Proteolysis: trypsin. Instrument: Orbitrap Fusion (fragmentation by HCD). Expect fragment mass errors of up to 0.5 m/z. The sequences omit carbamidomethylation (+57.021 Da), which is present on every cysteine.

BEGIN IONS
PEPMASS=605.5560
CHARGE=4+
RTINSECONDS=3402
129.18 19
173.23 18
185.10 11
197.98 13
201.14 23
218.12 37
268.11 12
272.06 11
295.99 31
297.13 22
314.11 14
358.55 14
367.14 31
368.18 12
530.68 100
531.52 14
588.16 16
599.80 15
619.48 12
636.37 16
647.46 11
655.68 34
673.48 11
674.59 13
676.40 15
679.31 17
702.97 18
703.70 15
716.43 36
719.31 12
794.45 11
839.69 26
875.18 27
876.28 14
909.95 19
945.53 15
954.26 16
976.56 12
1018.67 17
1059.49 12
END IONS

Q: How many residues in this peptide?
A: 24 residues in total.

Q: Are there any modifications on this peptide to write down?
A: No.

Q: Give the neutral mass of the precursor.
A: The m/z less the proton mass (1.00728), all multiplied by 4, is 2418.195 Da.

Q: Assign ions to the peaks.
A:
* 218.12 = y2 +AK
* 719.31 = y7
* 1059.49 = y10 +PDK
* 530.68 = y10++
* 839.69 = y15++
* 875.18 = y16++ +A
* 954.26 = y18++ +SA
* 655.68 = y19+++ +G
* 679.31 = y20+++ +A
* 702.97 = y21+++ +A
* 314.11 = b3 +EAL
* 295.99 = b3-H2O
* 367.14 = b4-H2O
* 201.14 = b2 or y2-NH3

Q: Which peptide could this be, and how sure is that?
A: EALAAGSAAFDKLDPDKDGTLDAK
Assignment confidence: 99%

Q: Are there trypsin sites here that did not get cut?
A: Count: 2. Location: after K12 and K17.